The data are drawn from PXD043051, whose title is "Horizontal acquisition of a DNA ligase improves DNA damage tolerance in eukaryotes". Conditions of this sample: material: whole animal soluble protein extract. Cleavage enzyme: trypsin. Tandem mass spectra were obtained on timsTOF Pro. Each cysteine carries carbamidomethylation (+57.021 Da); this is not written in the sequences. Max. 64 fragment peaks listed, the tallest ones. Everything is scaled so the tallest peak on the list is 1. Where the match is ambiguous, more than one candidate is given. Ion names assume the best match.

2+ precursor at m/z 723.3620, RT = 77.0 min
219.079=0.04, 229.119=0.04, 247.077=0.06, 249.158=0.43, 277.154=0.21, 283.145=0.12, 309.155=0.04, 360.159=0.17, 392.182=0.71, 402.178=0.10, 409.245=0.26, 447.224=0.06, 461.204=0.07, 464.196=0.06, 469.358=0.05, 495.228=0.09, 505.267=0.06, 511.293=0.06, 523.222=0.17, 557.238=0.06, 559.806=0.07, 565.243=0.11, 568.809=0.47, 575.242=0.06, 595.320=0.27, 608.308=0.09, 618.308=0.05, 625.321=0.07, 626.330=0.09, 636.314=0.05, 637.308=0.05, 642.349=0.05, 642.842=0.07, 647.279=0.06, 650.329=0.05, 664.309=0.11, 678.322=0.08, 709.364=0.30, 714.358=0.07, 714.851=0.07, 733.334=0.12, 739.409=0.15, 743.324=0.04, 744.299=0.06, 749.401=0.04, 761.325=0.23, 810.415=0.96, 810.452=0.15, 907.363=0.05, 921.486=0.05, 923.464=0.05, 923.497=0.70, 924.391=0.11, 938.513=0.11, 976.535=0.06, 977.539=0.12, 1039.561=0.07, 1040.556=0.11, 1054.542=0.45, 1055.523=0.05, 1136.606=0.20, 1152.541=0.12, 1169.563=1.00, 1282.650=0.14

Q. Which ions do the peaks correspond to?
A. y3 +YVK 409.245; y4 +W 595.320; y5 +N 709.364; y6 +T 810.415; y7 +L 923.497; y8 +M 1054.542; y9 +D 1169.563; y10 +I 1282.650; b2 +YI 277.154; b3 +D 392.182; b4 +M 523.222; b5 +L 636.314; y9-NH3 1152.541; a2 249.158; a4 495.228; a5 608.308; precursor-H2O²⁺ 714.358; precursor-NH3²⁺ 714.851; int(DM-CO) 219.079; int(ID) 229.119; int(DM) 247.077; int(IDM) 360.159; int(TNW) 402.178; int(DMLT) 461.204; int(NWY) 464.196; int(TNWY) 565.243

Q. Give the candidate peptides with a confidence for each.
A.
1) YIDMLTNWYVK (near certain)

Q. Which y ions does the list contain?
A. y3, y4, y5, y6, y7, y8, y9 and y10.

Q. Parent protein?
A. Isoleucine--tRNA ligase, cytoplasmic (EDS130_LOCUS36603, A0A815LMD6, Adineta ricciae), residues 736 to 746; number of other genes with the same peptide: 19.

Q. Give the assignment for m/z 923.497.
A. That peak, m/z 923.497, is y7: the last 7 residues (LTNWYVK), charge 1+.